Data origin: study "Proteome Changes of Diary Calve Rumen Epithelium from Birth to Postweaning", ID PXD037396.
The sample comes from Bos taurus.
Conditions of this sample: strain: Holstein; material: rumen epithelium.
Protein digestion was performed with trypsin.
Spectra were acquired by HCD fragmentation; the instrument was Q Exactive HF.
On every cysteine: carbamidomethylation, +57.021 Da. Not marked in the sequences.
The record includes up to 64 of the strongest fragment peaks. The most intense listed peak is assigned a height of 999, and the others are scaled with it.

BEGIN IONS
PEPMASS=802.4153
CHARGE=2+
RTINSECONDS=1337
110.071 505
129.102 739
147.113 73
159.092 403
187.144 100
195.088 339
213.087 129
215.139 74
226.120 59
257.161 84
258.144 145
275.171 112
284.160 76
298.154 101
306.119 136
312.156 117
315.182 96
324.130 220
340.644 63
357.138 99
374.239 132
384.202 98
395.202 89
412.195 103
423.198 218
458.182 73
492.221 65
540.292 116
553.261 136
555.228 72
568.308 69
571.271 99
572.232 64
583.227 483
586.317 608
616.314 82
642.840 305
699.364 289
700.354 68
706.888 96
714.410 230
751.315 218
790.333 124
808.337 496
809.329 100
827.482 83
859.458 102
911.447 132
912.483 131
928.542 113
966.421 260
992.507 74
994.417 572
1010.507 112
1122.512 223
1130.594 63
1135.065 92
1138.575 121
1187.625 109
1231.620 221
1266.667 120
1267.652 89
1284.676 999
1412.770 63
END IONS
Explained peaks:
- 859.458: y8
- 1231.620: y12
- 616.314: y12++
- 215.139: b2
- 1284.676: y13-H2O
- 642.840: y13-H2O++
- 284.160: b3-H2O
- 911.447: b10-H2O
- 1010.507: b11-H2O
- 187.144: a2
Peptide: TLSAPTSSPSVVSQSR - tentative; else TFSRGYHLTQHQK with an M+1 precursor - doubtful
More than one peptide fits the precursor and some of the fragments.
Neutral mass: 1602.816 Da